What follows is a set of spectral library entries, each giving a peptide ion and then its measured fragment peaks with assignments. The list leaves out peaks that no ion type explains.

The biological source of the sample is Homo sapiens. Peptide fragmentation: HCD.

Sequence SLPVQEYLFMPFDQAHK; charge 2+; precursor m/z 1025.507
169.133	25.9 = int PV-CO
173.128	11.1 = a2+
197.128	14.7 = int PV
201.123	8.7 = b2+
258.107	9.0 = int QE
284.171	4.5 = y2+
298.175	10.9 = b3+
325.186	48.0 = int PVQ
421.171	11.1 = int QEY
454.228	34.5 = int PVQE
483.264	18.2 = y4+
559.251	9.1 = int PFDQA
598.289	7.6 = y5+
617.291	15.5 = int PVQEY
636.331	9.2 = b6-H2O+
696.306	9.5 = int PFDQAH
730.373	16.7 = int PVQEYL
745.358	4.2 = y6+
799.391	8.1 = b7-H2O+
824.404	11.1 = y7-H2O+
842.413	100.0 = y7+
912.471	3.7 = b8-H2O+
925.440	18.7 = y15++
973.453	49.6 = y8+
1059.537	4.4 = b9-H2O+
1120.520	49.0 = y9+
1233.602	35.3 = y10+
1396.664	26.8 = y11+
1525.721	15.9 = y12+
1636.746	8.7 = y13-NH3+
1637.740	10.6 = y13-NH3+ isotope
1653.765	10.1 = y13+
1752.822	8.2 = y14+
Probability: 99%

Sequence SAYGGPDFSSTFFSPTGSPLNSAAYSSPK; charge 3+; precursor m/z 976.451
244.165	17.7 = y2+
325.186	8.7 = int PLN
331.196	9.8 = y3+
343.161	13.6 = int SPTG
418.228	9.9 = y4+
567.793	20.4 = y11++
568.291	21.0 = y11++ isotope
581.291	13.1 = y5+
652.333	12.6 = y6+
723.366	12.0 = y7+
738.869	45.3 = y15++
782.382	13.7 = y16++
810.396	16.3 = y8+
924.438	27.2 = y9+
1052.428	9.3 = b11-H2O+
1134.576	100.0 = y11+
1217.504	8.8 = b12+
1221.599	13.9 = y12+
1278.628	20.1 = y13+
1379.683	15.3 = y14+
1476.730	35.9 = y15+
1563.758	11.1 = y16+
Probability: 99%

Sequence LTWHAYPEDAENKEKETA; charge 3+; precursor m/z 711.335
102.055	15.7 = imm E
110.071	100.0 = imm H
136.075	17.7 = imm Y
159.091	80.8 = imm W
187.144	25.2 = a2+
191.102	65.1 = y2+
209.103	25.9 = int HA
215.138	17.8 = b2+
227.102	14.6 = int PE
324.145	29.2 = int WH
342.128	28.0 = int PED
410.213	15.1 = y7++
510.250	20.5 = y9++
538.275	15.8 = b4+
577.281	16.8 = y5+
609.312	26.5 = b5+
680.814	46.5 = y12++
762.347	16.8 = y13++
762.847	20.3 = y13++ isotope
772.377	54.9 = b6+
797.861	19.4 = y14++
819.419	22.9 = y7+
866.392	25.0 = y15++
866.892	39.1 = y15++ isotope
1113.497	14.7 = b9+
Probability: 99%

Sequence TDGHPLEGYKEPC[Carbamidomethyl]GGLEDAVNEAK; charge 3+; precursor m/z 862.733
110.071	32.5 = imm H
129.102	57.2 = y1-H2O+
130.086	11.7 = y1-NH3+
147.113	19.5 = y1+
167.093	29.4 = int GH-CO
183.149	11.1 = int PL-CO
195.088	19.6 = int GH
211.144	8.3 = int PL
218.150	32.9 = y2+
230.096	12.6 = int PC[Carbamidomethyl]-CO
244.092	9.0 = int NE
258.090	17.9 = int PC[Carbamidomethyl]
329.181	8.5 = y3-H2O+
340.186	9.2 = int PLE
347.192	9.0 = y3+
383.167	100.0 = a4+
411.162	81.6 = b4+
461.235	30.6 = y4+
478.228	8.0 = int EGYK
560.271	8.2 = int PLEGY
631.341	18.0 = y6+
688.365	10.5 = int PLEGYK
746.368	12.5 = y7+
750.341	13.7 = b7+
807.360	9.2 = b8+
875.410	15.6 = y8+
970.424	20.6 = b9+
1045.516	8.0 = y10+
1102.536	23.5 = y11+
1209.552	10.6 = b11-H2O+
1227.561	8.9 = b11+
1262.565	12.1 = y12+
1359.618	41.5 = y13+
Probability: 99%

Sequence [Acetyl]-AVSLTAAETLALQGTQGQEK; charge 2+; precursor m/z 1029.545
213.124	10.2 = b2+
258.145	5.9 = y2-H2O+
276.157	8.9 = y2+
282.146	38.9 = b3-H2O+
284.161	9.8 = int SLT-H2O
300.156	16.1 = b3+
302.172	4.7 = int SLT
395.230	41.8 = b4-H2O+
413.240	21.0 = b4+
461.236	29.2 = y4+
496.278	50.5 = b5-H2O+
514.288	29.2 = b5+
567.315	100.0 = b6-H2O+
572.273	7.3 = y5-NH3+
585.325	32.4 = b6+
589.294	11.4 = y5+
656.363	46.1 = b7+
690.339	11.5 = y6+
729.355	6.5 = y7-H2O+
747.365	68.8 = y7+
785.406	15.6 = b8+
857.411	6.8 = y8-H2O+
858.397	24.7 = y8-NH3+
868.445	30.9 = b9-H2O+
875.424	24.8 = y8+
886.451	15.4 = b9+
981.527	37.1 = b10-H2O+
988.508	47.3 = y9+
999.536	4.6 = b10+
1042.522	4.9 = y10-NH3+
1059.545	50.3 = y10+
1070.574	12.5 = b11+
1172.631	20.7 = y11+
1273.677	19.0 = y12+
1402.721	15.6 = y13+
1473.751	15.7 = y14+
1544.789	8.2 = y15+
1645.829	5.6 = y16+
Probability: 99%